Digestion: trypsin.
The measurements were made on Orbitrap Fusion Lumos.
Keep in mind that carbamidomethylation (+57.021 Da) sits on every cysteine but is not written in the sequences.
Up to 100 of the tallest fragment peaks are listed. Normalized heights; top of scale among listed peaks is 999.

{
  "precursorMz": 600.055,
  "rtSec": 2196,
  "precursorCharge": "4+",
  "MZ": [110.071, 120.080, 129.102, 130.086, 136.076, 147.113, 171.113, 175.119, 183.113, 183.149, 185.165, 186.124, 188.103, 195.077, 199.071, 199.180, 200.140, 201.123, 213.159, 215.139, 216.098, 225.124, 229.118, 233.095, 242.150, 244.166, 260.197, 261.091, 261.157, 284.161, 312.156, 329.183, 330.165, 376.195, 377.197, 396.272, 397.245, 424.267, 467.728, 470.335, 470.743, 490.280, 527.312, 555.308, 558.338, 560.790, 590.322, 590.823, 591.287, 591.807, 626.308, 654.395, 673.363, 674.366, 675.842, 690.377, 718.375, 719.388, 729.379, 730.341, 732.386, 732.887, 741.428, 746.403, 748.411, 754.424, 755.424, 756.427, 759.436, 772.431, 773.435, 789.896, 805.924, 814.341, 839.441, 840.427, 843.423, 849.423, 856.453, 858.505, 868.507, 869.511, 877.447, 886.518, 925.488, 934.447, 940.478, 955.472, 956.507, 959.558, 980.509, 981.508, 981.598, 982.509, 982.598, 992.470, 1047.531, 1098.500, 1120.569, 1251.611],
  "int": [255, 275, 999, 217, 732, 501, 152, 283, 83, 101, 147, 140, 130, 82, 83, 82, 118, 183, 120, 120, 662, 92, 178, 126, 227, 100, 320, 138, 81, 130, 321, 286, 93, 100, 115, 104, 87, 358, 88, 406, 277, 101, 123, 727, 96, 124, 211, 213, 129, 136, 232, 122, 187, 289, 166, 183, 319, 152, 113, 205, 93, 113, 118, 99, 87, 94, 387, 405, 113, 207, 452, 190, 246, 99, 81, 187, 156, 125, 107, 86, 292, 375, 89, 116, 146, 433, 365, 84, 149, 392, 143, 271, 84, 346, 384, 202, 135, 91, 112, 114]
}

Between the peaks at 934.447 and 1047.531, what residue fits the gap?
With a residue mass of 113.084, leucine or isoleucine (L/I) matches the gap of 113.084.

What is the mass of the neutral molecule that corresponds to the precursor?
Subtract 1.00728 from the m/z and multiply the result by 4: 2396.191 Da.

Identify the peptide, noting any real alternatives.
RPGLMYTDLVMKDMNDKEIK (confidence 99%)

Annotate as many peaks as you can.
{"147.11": "y(1)", "260.20": "y(2)", "746.40": "y(6)", "877.45": "y(7)", "992.47": "y(8)", "1120.57": "y(9)", "560.79": "y(9)++", "1251.61": "y(10)", "626.31": "y(10)++", "675.84": "y(11)++", "732.39": "y(12)++", "789.90": "y(13)++", "840.43": "y(14)++", "424.27": "b(4)", "555.31": "b(5)", "718.38": "b(6)", "934.45": "b(8)", "467.73": "b(8)++", "1047.53": "b(9)", "129.10": "y(1)-H2O", "130.09": "y(1)-NH3", "729.38": "y(6)-NH3", "396.27": "a(4)", "527.31": "a(5)", "690.38": "a(6)", "312.16": "internal TDL-H2O", "330.17": "internal TDL", "136.08": "Imm-Y", "732.89": "y(12)++ 13C"}

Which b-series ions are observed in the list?
b4, b5, b6, b8 and b9.

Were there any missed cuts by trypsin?
Yes: after K12 and K17 (2 in all).

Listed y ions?
y1, y2, y6, y7, y8, y9, y10, y11, y12, y13 and y14.